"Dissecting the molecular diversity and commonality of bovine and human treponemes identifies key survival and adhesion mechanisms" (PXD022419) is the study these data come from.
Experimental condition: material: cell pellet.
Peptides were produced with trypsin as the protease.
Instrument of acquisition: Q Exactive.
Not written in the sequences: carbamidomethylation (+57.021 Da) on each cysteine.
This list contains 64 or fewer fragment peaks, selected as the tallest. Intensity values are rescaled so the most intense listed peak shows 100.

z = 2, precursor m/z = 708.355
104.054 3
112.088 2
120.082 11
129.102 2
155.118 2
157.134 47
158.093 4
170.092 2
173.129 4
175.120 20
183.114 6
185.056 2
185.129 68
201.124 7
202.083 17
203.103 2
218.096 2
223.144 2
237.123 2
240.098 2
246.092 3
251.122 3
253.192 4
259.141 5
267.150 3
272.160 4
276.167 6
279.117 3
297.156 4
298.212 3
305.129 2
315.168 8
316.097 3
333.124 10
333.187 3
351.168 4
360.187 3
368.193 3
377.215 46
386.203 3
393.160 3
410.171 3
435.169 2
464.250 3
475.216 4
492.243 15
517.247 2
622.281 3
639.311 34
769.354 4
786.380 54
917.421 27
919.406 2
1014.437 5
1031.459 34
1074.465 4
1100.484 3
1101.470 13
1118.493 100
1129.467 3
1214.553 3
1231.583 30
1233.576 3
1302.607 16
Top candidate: IAISNMFFDTTR [very high]
Mods: none | Intensity explained: 92% | Bond coverage: 11 of 11 | Source protein: Tryptophanase (tnaA, A0AAE6M6Z0)
Ion assignments: y(1) (175.120); y(2) (276.167); y(3) (377.215); y(4) (492.243); y(5) (639.311); y(6) (786.380); y(7) (917.421); y(8) (1031.459); y(9) (1118.493); y(10) (1231.583); y(11) (1302.607); b(2) (185.129); b(3) (298.212); y(1)-NH3 (158.093); y(2)-NH3 (259.141); y(3)-NH3 (360.187); y(4)-NH3 (475.216); y(5)-NH3 (622.281); y(6)-NH3 (769.354); y(8)-NH3 (1014.437); y(9)-H2O (1100.484); y(9)-NH3 (1101.470); y(10)-NH3 (1214.553); a(2) (157.134); int. IS-CO (173.129); int. IS-H2O (183.114); int. IS (201.124); int. SN (202.083); int. TT (203.103); int. NM-CO (218.096); int. NM (246.092); int. MF-CO (251.122); int. AIS (272.160); int. MF (279.117); int. ISN-H2O (297.156); int. ISN (315.168); int. SNM (333.124); int. AISN (386.203); int. NMF (393.160); int. FFD (410.171); Imm-M (104.054); Imm-R-NH3 (112.088); Imm-F (120.082)